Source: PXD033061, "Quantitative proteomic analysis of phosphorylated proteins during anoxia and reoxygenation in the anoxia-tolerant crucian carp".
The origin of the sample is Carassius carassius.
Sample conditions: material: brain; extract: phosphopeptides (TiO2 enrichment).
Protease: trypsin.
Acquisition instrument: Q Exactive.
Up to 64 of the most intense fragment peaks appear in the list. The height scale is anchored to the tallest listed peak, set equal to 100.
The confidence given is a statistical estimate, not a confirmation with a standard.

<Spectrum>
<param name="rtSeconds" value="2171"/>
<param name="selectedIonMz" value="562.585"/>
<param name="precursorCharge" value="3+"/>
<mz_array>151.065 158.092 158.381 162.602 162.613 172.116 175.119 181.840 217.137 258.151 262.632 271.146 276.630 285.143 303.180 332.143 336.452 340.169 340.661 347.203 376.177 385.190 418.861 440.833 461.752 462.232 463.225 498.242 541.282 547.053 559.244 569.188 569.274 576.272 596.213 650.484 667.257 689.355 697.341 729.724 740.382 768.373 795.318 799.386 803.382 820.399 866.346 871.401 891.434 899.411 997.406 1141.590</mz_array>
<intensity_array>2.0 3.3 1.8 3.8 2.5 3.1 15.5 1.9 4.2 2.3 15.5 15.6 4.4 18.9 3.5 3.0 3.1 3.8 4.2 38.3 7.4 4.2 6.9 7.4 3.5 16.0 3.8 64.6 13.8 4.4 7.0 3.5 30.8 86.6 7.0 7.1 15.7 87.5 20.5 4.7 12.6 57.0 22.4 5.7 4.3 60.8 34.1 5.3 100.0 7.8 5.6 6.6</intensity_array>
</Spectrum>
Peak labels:
175.119 y1
347.203 y3
462.232 y4
576.272 y5
689.355 y6
820.399 y7
891.434 y8
258.151 b2
158.092 b3++
596.213 b5
667.257 b6
795.318 b7
866.346 b8
997.406 b9
559.244 y5-NH3
803.382 y7-NH3
498.242 b5-H3PO4
569.274 b6-H3PO4
285.143 b6-H3PO4++
697.341 b7-H3PO4
768.373 b8-H3PO4
899.411 b9-H3PO4
Likeliest peptide: RTGS[+79.9663]NAQAMLNDTAR, 0.60; else RT[+79.9663]GSNAQAMLNDTAR, 0.40
Source protein: FXYD domain-containing ion transport regulator (fxyd3, A0A6P6R0H7); Location: 71-85; Measured neutral mass: 1684.733 Da